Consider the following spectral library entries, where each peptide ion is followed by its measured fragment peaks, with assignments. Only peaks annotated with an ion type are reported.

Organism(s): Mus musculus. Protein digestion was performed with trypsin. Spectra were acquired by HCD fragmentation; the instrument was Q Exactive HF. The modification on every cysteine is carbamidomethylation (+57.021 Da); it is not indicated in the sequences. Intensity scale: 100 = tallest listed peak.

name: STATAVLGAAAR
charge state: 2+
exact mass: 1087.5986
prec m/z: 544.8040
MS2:
143.081[21] <internal-AA>, 145.096[12] <internal-TA-CO>, 155.081[46] <internal-TA-H2O>, 158.092[12] <y1-NH3>, 161.091[21] <a2>, 171.076[72] <b2-H2O>
171.112[12] <internal-AV>, 173.092[25] <internal-TA>, 175.118[49] <y1>, 189.086[29] <b2>, 242.112[37] <b3-H2O>, 260.122[5] <b3>
313.185[6] <internal-LGAA>, 343.159[18] <b4-H2O>, 361.171[5] <b4>, 388.227[5] <y4>, 414.195[19] <b5-H2O>, 432.211[5] <b5>
445.250[100] <y5>, 558.333[92] <y6>, 657.403[73] <y7>, 728.438[55] <y8>, 829.488[48] <y9>, 900.523[37] <y10>
END
Confidence: firm

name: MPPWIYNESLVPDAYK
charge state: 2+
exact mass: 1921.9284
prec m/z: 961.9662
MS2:
129.102[60] <y1-H2O>, 130.086[34] <y1-NH3>, 136.075[67] <immonium Y>, 147.112[41] <y1>, 159.091[46] <immonium W>, 201.104[29] <a2>
229.098[9] <b2>, 284.120[40] <internal-PDA>, 310.174[21] <y2>, 326.151[10] <b3>, 381.206[22] <y3>, 397.221[11] <internal-PWI>
484.235[11] <a4>, 494.275[24] <internal-PPWI>, 512.228[9] <b4>, 593.288[100] <y5>, 892.464[9] <y8>, 896.445[11] <y15(2+)>
1135.539[9] <y10>, 1298.606[20] <y11>, 1330.663[9] <b11>, 1694.815[11] <y14>
END
Confidence: firm

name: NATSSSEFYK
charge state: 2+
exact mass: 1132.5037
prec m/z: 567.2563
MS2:
120.081[74] <immonium F>, 129.102[70] <y1-H2O>, 130.086[29] <y1-NH3>, 136.075[32] <immonium Y>, 147.112[56] <y1>, 158.092[100] <a2>
169.060[15] <b2-NH3>, 186.086[41] <b2>, 269.124[8] <b3-H2O>, 270.108[5] <b3-NH3>, 292.165[7] <y2-H2O>, 304.114[5] <internal-SSE>
310.174[34] <y2>, 364.150[9] <internal-SEF>, 457.243[28] <y3>, 586.281[8] <y4>, 760.342[23] <y6>, 847.377[40] <y7>
930.414[14] <y8-H2O>, 948.424[61] <y8>
END
Confidence: firm